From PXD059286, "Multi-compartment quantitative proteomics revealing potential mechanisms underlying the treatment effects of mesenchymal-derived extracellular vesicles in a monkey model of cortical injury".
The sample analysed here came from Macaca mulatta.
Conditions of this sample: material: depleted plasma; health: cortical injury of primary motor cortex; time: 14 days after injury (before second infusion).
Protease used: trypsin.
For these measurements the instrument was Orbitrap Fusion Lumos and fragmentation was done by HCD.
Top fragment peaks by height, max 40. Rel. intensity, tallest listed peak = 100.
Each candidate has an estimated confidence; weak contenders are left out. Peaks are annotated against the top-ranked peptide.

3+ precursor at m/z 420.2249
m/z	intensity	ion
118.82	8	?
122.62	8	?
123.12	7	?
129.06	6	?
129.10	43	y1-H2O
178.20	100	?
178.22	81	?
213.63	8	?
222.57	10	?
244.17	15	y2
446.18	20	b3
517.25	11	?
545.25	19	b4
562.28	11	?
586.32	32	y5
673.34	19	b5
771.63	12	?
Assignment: C(cam)REVKVENPK
How sure: 90%
PTMs: carbamidomethylation on C1; Monoisotopic mass: 1257.6500 Da